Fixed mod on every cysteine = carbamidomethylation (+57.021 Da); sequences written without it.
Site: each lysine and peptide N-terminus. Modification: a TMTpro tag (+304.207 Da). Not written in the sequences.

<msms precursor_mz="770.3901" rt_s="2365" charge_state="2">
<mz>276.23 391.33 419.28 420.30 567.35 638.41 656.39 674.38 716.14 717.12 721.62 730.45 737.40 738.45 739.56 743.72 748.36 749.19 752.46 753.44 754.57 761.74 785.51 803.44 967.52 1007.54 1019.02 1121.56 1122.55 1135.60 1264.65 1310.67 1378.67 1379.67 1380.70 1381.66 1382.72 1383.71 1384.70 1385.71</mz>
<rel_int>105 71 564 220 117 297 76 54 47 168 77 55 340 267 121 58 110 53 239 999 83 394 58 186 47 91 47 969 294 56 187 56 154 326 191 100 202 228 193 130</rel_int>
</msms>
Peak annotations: 276.23 [y2+], 737.40 [y6+], 967.52 [y8+], 1121.56 [y10+], 419.28 [b1+], 674.38 [b4+], 803.44 [b5+], 1007.54 [b7+], 1135.60 [b8+], 1264.65 [b9+], 656.39 [b4-H2O+], 785.51 [b5-H2O+], 391.33 [a1+], 761.74 [p-H2O++], 420.30 [b1+ 13C], 1122.55 [y10+ 13C]
Match: NPGTEGFQETR
Confidence: 99%
Modified residues: only the fixed ones
Chemical formula: C59[13C]7H103N17[15N]2O23
Theoretical neutral mass: 1538.7650 Da
Explained intensity: 46%
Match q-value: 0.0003
Precursor neutral mass: 1538.766 Da
Stretches of unproven order: P2-G3, G6-F7, T10-R11

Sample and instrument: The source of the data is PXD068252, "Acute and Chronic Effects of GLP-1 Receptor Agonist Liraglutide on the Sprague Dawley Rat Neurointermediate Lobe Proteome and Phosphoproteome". Material from Rattus norvegicus was analysed. Study of how the GLP-1 receptor agonist liraglutide changes the proteome and phosphoproteome of the rat neurointermediate lobe of the pituitary. Male and female rats received liraglutide or saline vehicle, either once (4 h) or daily for 14 days. Samples were TMT-labelled, pooled and fractionated. Trypsin digestion, TMTpro 16-plex labelling, high pH reversed-phase fractionation (20 fractions), optional TiO2/FeNTA phosphopeptide enrichment, nano-LC-MS/MS on Orbitrap Fusion Lumos. Recorded for this sample: material: neurointermediate lobe of pituitary; strain: Sprague Dawley; fraction: 12. The peptides result from digestion with trypsin. Acquired on Orbitrap Fusion Lumos with CID. MS2 resolution: low (0.5 m/z tolerance).